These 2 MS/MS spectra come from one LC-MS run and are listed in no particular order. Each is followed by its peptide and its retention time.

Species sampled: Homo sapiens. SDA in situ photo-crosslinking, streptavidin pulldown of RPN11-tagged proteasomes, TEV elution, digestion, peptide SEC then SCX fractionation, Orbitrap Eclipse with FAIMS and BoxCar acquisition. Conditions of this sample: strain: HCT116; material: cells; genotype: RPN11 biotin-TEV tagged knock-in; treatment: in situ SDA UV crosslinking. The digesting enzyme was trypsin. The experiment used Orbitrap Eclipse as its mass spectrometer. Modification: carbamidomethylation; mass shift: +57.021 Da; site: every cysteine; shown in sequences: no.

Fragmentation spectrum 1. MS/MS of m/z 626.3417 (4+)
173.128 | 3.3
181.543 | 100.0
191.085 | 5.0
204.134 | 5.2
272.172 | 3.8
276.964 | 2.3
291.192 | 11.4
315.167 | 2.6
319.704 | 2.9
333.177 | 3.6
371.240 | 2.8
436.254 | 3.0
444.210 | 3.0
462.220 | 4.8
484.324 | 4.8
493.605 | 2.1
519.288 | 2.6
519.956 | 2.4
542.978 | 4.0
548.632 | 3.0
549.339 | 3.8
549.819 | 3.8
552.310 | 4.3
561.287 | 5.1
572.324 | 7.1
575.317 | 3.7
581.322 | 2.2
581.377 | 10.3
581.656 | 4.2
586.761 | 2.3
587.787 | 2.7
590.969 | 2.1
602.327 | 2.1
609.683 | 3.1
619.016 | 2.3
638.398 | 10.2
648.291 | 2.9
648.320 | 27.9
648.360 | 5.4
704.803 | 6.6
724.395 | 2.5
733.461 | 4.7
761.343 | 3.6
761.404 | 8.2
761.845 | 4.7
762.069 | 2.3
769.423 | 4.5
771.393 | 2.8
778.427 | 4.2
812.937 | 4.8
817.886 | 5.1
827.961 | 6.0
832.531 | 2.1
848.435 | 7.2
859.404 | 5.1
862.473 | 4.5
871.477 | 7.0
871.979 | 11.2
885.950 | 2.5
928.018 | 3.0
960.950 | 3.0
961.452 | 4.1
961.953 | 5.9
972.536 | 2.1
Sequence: PPLGALLAVEHVKDDVSISVEEGK
Estimated confidence: 99%
Alternatives: -
Interpreted peaks:
- y6, 648.32
- b17++ isotope, 871.98
- y7, 761.40
- y8, 848.44
- b17++, 871.48
- b16++, 827.96
- y2, 204.13
- y5, 561.29
- y4, 462.22
- b8, 733.46
- b15-H2O++, 769.42
- b17-H2O++, 862.47
- b16+++, 552.31
- b15++, 778.43
- b17+++ isotope, 581.66
- b11++, 549.82
- b6, 549.34
- y3, 333.18
- b5, 436.25
- b18++, 928.02
- y4-H2O, 444.21
- y14++, 771.39
- y3-H2O, 315.17
- b15+++, 519.29
- b18+++, 619.02
- b17+++, 581.32
- b9, 832.53
RT (min): 63.0

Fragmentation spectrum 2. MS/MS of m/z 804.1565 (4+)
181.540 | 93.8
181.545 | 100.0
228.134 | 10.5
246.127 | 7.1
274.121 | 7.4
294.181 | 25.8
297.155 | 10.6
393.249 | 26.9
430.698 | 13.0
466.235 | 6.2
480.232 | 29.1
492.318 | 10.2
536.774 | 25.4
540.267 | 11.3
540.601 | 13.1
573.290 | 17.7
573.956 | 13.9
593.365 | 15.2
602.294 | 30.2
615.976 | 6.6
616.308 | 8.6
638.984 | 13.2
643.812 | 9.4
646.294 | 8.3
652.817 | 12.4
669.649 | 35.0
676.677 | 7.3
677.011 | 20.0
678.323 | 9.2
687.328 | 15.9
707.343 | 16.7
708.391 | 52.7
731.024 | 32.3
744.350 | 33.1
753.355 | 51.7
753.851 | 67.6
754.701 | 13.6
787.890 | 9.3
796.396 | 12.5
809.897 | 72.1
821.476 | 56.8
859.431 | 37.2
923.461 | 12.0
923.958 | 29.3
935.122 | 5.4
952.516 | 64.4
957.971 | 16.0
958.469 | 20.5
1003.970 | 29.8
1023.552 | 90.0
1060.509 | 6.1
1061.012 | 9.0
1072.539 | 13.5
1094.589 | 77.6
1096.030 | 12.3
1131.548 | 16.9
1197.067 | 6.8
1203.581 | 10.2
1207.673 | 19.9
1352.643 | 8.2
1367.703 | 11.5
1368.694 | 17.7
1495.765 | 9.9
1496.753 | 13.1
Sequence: HLEEHVDVLMTSNIVQ(deam)CLAAMLDTVVFK
Estimated confidence: 99%
Alternatives: -
Interpreted peaks:
- y9, 1023.55
- y10, 1094.59
- b14++, 809.90
- b13++ isotope, 753.85
- y8, 952.52
- y7, 821.48
- y6, 708.39
- b13++, 753.36
- b15++, 859.43
- b17+++, 669.65
- b13-H2O++, 744.35
- b19+++, 731.02
- b10++, 602.29
- b17++, 1003.97
- b16++, 923.96
- b8++, 480.23
- y3, 393.25
- y2, 294.18
- b9++, 536.77
- y11, 1207.67
- b15+++, 573.29
- b20++, 1131.55
- b18+++, 707.34
- b12-H2O++, 687.33
- y5, 593.37
- b20+++, 754.70
- b9, 1072.54
- b14+++ isotope, 540.60
- y13, 1496.75
- b7++, 430.70
- b11++, 652.82
- b19++, 1096.03
- y12, 1367.70
- b14+++, 540.27
- internal NI, 228.13
- b10, 1203.58
- y4, 492.32
- b11-H2O++, 643.81
- b18++ isotope, 1061.01
- b16+++, 616.31
- b5, 646.29
- b24-H2O++, 1352.64
- internal CL, 274.12
- internal CL-CO, 246.13
- b21++, 1197.07
- b18++, 1060.51
RT (min): 108.6